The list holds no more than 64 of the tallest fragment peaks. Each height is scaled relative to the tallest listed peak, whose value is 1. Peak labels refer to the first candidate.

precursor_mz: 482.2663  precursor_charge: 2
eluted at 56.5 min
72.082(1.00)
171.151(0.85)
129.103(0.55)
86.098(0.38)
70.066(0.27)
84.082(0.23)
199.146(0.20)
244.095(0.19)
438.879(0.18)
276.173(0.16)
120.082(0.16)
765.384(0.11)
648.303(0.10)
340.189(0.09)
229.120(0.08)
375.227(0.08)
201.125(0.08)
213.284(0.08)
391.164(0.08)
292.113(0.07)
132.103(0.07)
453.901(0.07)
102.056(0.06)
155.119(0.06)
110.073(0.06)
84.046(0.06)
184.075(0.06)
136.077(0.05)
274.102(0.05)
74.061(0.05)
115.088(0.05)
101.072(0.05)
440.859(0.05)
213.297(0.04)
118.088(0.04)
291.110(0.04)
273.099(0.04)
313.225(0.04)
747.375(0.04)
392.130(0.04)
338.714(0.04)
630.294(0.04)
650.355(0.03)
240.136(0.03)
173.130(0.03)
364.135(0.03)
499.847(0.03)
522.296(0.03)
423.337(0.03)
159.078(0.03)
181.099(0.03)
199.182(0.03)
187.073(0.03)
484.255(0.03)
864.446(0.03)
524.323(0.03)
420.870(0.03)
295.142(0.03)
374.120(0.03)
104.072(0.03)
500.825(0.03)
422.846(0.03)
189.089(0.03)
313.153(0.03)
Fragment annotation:
118.088 y1 +V
375.227 y3 +KE
522.296 y4 +F
650.355 y6 +GA
765.384 y7 +D
864.446 y8 +V
199.146 b2 +VV
229.120 y2-H2O
747.375 y7-H2O
171.151 a2
244.095 internal-DGA
391.164 internal-DGAF
72.082 immonium V
84.046 immonium E-H2O
84.082 immonium K-NH3
102.056 immonium E
120.082 immonium F
Peptide candidates:
1. VVDGAFKEV	99%
Mods: none
Molecular formula: C44H70N10O14
Theoretical neutral mass: 962.5073 Da
Precursor error: +11.1 ppm
Intensity explained: 49%
Backbone bonds with an ion: 6 of 8
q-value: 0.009
Protein match: Peroxiredoxin-2 (PRDX2, P32119)
Neutral mass: 962.518 Da
Order not shown by the fragments: G4-A5, K7-E8

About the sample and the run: The biological source of the sample is Homo sapiens. Experimental condition: strain: HAP1; material: cultured cells; extract: HLA class I immunopeptides (W6/32 immunoprecipitation). No protease step here; the peptides were measured undigested. Instrument = Q Exactive HF; fragmentation = HCD.